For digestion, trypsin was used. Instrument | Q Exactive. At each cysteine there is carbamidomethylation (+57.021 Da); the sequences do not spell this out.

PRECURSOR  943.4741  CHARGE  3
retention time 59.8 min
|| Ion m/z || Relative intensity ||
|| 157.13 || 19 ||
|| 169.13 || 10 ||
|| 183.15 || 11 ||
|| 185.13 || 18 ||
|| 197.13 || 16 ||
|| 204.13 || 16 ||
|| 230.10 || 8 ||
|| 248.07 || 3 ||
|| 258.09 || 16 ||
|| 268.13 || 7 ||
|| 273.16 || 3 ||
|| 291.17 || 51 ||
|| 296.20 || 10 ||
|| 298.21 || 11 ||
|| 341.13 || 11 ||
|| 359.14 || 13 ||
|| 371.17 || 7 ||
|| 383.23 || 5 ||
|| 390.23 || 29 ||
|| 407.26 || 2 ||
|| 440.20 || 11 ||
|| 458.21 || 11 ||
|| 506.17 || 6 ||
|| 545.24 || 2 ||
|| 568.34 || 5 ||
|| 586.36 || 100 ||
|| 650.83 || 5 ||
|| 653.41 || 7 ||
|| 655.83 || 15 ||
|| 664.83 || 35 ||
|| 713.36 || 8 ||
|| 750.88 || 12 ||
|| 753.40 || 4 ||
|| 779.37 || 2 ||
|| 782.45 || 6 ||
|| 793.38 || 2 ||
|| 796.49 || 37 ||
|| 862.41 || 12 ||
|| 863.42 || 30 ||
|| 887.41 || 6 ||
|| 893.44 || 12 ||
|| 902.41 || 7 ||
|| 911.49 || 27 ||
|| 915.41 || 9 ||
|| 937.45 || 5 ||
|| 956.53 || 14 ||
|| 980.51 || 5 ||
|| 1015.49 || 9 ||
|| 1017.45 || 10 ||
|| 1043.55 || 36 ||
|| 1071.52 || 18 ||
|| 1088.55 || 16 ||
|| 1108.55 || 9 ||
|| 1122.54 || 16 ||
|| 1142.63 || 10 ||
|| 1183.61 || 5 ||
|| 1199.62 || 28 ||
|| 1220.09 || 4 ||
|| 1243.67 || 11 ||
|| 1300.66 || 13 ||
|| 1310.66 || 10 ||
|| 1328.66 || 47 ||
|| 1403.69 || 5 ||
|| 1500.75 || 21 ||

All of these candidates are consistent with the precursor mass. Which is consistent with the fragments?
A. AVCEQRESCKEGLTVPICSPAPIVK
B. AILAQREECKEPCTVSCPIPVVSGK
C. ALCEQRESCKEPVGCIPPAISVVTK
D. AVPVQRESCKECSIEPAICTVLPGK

(B)
Matched b and y ions by option: 0 for A, 25 for B, 2 for C and 2 for D.

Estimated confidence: very high
Fragment annotation: 204.13 -> y2 +GK, 291.17 -> y3 +S, 390.23 -> y4 +V, 586.36 -> y6 +PV, 796.49 -> y8 +PI, 956.53 -> y9 +C, 1043.55 -> y10 +S, 1142.63 -> y11 +V, 1243.67 -> y12 +T, 1403.69 -> y13 +C, 1500.75 -> y14 +P, 750.88 -> y14++, 185.13 -> b2 +AI, 298.21 -> b3 +L, 653.41 -> b6 +AQR, 782.45 -> b7 +E, 911.49 -> b8 +E, 1071.52 -> b9 +C, 1199.62 -> b10 +K, 1328.66 -> b11 +E, 664.83 -> b11++, 713.36 -> b12++ +P, 793.38 -> b13++ +C, 893.44 -> b15++ +TV, 1220.09 -> b21++, 273.16 -> y3-H2O, 568.34 -> y6-H2O, 1310.66 -> b11-H2O, 655.83 -> b11-H2O++, 157.13 -> a2, 1300.66 -> a11, 169.13 -> int. PV-CO, 197.13 -> int. PV, 230.10 -> int. PC-CO, 248.07 -> int. SC, 258.09 -> int. PC, 296.20 -> int. PVV, 341.13 -> int. PCT-H2O, 359.14 -> int. PCT, 371.17 -> int. CPI, 383.23 -> int. PVVS, 407.26 -> int. PIPV, 458.21 -> int. PCTV, 545.24 -> int. PCTVS